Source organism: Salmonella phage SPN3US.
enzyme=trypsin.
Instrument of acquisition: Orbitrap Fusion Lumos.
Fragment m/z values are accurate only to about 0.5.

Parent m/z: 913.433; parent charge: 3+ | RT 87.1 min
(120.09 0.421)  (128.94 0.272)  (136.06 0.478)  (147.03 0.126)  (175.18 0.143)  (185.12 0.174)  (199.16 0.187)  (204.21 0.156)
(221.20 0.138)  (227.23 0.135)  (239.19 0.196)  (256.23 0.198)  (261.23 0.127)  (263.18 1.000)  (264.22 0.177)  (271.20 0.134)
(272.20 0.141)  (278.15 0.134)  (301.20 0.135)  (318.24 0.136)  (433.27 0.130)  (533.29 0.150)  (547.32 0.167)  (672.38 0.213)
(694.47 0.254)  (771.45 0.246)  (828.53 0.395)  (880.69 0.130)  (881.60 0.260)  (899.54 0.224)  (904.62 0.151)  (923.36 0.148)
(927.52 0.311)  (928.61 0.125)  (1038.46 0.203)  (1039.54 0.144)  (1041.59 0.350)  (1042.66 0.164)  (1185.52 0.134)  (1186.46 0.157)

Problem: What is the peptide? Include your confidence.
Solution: VRPYVGVGVNYTTFFDNDFNDNGK (prob. 99%)

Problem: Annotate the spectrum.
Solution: 136.06 Imm-Y, 120.09 Imm-F, 828.53 b8, 1041.59 b10, 927.52 b9, 128.94 b2++, 694.47 y6, 771.45 b7, 899.54 b16-H2O++ or a9, 672.38 b6, 1038.46 y9, 256.23 b2, 239.19 b2-NH3, 547.32 y5, 1042.66 b10 isotope, 204.21 y2, 923.36 y8, 1039.54 y9 isotope, 318.24 y3, 301.20 y3-NH3, 1185.52 y10, 880.69 y23+++, 433.27 y4, 147.03 y1, 928.61 b9 isotope

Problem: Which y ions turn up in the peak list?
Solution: y1, y2, y3, y4, y5, y6, y8, y9, y10 and y23.

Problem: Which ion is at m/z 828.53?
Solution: m/z: 828.53 | Ion: b8 | Description: the first 8 residues (VRPYVGVG), charge 1+